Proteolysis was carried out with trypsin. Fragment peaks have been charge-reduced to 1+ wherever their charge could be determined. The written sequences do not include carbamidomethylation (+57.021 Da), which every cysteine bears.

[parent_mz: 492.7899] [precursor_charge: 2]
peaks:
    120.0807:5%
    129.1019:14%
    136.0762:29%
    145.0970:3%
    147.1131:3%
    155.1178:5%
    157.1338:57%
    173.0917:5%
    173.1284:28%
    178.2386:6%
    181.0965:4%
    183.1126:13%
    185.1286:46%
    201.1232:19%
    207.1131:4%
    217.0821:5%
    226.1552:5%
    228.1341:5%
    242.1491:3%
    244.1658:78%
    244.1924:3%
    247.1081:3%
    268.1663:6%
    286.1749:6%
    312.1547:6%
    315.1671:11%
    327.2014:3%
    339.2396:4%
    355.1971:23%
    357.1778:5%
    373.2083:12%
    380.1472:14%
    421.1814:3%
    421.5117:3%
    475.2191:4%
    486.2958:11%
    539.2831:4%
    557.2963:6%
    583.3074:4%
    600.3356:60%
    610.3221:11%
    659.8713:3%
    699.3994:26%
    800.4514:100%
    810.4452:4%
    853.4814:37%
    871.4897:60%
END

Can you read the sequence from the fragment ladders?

With a charge of 2+, the precursor at m/z 492.7899 amounts to 983.565 Da as a neutral molecule.

y series read C-terminus first; origin at water plus a proton (19.018):
y1 147.1131: +128.0953 = K
y2 244.1658: +97.0527 = P
y3 373.2083: +129.0425 = E
y4 486.2958: +113.0875 = L/I
y5 600.3356: +114.0398 = N
y6 699.3994: +99.0638 = V
y7 800.4514: +101.0520 = T
y8 871.4897: +71.0383 = A
From the last y ion up to MH+: 113.08 = L/I

b series from the N-terminal end, starting value H+ (1.007):
b2 185.1286: +184.1213 = tentatively A + L/I, order unknown
b3 286.1749: +101.0463 = T

Spectrum assigned to LATVNIEPK (calc. 983.565 Da). The steps do not tell L from I, so the letters chosen there are not shown by the ladders.

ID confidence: confident
Peaks accounted for: {"800.45": "y7+", "244.17": "y2+", "600.34": "y5+", "871.49": "y8+", "157.13": "a2+", "185.13": "b2+", "853.48": "y8-H2O+", "173.13": "int TV-CO", "699.40": "y6+", "355.20": "y3-H2O+", "201.12": "int TV", "129.10": "y1-H2O+", "183.11": "int TV-H2O", "373.21": "y3+", "486.30": "y4+", "315.17": "int TVN", "286.17": "b3+", "268.17": "b3-H2O+", "173.09": "int AT", "357.18": "int NIE", "228.13": "int NI", "226.16": "y2-H2O+", "583.31": "y5-NH3+", "327.20": "int VNI", "147.11": "y1+", "145.10": "int AT-CO"}